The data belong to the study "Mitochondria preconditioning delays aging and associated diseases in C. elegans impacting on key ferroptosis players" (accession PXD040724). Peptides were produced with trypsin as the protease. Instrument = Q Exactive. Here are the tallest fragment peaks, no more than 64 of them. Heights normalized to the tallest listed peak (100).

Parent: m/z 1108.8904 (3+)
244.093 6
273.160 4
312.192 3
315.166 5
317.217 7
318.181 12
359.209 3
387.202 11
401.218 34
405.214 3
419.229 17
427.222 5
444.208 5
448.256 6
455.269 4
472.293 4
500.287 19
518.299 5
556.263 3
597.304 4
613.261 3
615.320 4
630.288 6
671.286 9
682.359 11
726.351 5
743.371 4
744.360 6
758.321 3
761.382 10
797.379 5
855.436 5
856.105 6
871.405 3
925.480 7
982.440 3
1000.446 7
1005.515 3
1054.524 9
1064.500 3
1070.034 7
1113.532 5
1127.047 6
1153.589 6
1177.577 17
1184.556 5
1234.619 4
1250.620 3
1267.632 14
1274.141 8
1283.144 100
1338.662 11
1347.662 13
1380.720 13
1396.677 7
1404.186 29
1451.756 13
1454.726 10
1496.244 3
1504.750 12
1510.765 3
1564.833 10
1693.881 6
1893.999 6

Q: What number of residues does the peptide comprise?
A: Its length is 30 residues.

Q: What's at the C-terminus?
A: Lysine (K).

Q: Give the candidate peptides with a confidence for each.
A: GFITVNEPITDEDSLELALNVEKDSFMIGK - 0.99

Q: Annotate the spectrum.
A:
y3: 317.217
y4: 448.256
y6: 682.359
y7: 797.379
y8: 925.480
y9: 1054.524
y10: 1153.589
y11: 1267.632
y12: 1380.720
y13: 1451.756
y14: 1564.833
y15: 1693.881
y17: 1893.999
y20++: 1127.047
y21++: 1177.577
y25++: 1404.186
b3: 318.181
b4: 419.229
b5: 518.299
b7: 761.382
y23-NH3++: 1274.141
y24-NH3++: 1338.662
b4-H2O: 401.218
b5-H2O: 500.287
b7-H2O: 743.371
b7-NH3: 744.360
internal NE: 244.093
internal PIT: 312.192
internal TVN: 315.166
internal PITD: 427.222
internal TVNE: 444.208
internal PITDE: 556.263
internal PITDED: 671.286

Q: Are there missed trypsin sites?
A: 1, namely after K23.

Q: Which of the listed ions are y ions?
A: y3, y4, y6, y7, y8, y9, y10, y11, y12, y13, y14, y15, y17, y20, y21 and y25.